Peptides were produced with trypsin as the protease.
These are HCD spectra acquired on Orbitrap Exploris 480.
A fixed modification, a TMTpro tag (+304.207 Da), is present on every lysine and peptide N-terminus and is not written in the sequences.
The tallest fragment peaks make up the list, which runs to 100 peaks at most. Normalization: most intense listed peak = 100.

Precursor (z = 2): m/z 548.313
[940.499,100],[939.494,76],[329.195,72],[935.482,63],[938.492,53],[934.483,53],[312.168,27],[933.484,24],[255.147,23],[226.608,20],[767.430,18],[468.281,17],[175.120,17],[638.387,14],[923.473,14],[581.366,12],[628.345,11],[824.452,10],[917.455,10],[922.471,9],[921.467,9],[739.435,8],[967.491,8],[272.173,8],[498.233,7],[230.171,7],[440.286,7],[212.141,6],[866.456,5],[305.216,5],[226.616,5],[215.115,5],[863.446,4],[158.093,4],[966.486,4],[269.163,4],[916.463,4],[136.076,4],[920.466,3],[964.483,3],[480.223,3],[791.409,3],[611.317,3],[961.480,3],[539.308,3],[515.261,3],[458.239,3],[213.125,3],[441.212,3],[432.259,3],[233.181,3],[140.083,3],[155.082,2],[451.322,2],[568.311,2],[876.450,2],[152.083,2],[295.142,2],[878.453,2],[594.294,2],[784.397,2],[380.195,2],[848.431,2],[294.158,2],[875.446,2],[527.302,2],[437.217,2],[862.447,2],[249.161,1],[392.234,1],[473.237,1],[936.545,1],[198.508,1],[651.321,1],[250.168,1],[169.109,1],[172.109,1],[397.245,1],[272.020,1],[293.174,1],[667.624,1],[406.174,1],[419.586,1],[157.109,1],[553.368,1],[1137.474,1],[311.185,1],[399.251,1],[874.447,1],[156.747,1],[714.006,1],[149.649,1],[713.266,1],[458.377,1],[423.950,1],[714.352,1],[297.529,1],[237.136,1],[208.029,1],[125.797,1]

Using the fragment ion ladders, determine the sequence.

A neutral mass of 1094.611 Da follows from the precursor at m/z 548.313 with charge 2+.

y ladder as read from the C-terminus, with water plus a proton (19.018) as the base:
y1 175.120: +156.102 = R
y2 272.173: +97.053 = P
y3 329.195: +57.022 = G
y4 458.239: +129.044 = E
y5 515.261: +57.022 = G
y6 628.345: +113.084 = L/I
Delta (MH+ - last y): 467.27 = Y with the terminal +304.21

b series (read from the N-terminus; start 1.007, a proton):
b1 468.281: +467.274 = Y with the terminal +304.21
b2 581.366: +113.085 = L/I
b3 638.387: +57.021 = G
b4 767.430: +129.043 = E
b5 824.452: +57.022 = G
From the final b ion to the full peptide (MH+, water subtracted): 253.16 = perhaps P + R (order unknown)

Match: YLGEGPR, calculated mass 1094.604 Da. The ladders do not distinguish L from I.

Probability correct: 0.99
Peak annotations:
mz,ion
175.12,y(1) +R
272.17,y(2) +P
329.20,y(3) +G
458.24,y(4) +E
515.26,y(5) +G
628.35,y(6) +L
468.28,b(1) +Y
581.37,b(2) +L
638.39,b(3) +G
767.43,b(4) +E
824.45,b(5) +G
157.11,y(1)-18
158.09,y(1)-17
255.15,y(2)-17
311.19,y(3)-18
312.17,y(3)-17
441.21,y(4)-17
498.23,y(5)-17
611.32,y(6)-17
440.29,a(1)
553.37,a(2)
739.44,a(4)
539.31,p-18^2
136.08,Imm-Y
305.22,cleaved tag